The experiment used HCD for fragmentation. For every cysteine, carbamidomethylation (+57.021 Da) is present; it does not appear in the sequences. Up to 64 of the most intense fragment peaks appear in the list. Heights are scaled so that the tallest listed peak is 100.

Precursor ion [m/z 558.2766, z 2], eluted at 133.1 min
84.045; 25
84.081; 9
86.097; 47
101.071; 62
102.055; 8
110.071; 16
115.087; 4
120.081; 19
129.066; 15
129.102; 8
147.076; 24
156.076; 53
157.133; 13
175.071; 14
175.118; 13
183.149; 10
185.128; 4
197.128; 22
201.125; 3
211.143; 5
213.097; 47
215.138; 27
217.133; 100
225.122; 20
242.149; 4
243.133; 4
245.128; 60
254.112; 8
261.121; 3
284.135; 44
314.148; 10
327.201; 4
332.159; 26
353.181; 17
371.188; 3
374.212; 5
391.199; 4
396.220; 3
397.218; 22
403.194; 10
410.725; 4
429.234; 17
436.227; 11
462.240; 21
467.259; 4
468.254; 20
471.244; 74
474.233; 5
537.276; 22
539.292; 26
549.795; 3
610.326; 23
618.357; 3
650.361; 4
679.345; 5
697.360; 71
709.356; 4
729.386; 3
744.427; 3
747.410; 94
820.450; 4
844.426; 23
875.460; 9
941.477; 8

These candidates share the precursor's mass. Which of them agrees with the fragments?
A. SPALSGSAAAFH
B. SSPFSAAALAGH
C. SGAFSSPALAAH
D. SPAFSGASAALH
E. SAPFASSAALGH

SSPFSAAALAGH, labeled B.

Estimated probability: 99%
Identified fragments: 156.076 (y1); 213.097 (y2); 284.135 (y3); 397.218 (y4); 468.254 (y5); 539.292 (y6); 610.326 (y7); 697.360 (y8); 844.426 (y9); 941.477 (y10); 471.244 (y10(2+)); 175.071 (b2); 679.345 (y8-H2O); 462.240 (y10-H2O(2+)); 254.112 (b3-H2O); 147.076 (a2); 101.071 (internal AG-CO); 129.066 (internal AG); 157.133 (internal AL-CO); 185.128 (internal AL); 217.133 (internal PF-CO); 242.149 (internal LAG); 245.128 (internal PF); 314.148 (internal SPF-H2O); 327.201 (internal AAAL); 332.159 (internal SPF); 403.194 (internal PFSA); 474.233 (internal PFSAA); 86.097 (imm. L/I); 110.071 (imm. H); 120.081 (imm. F)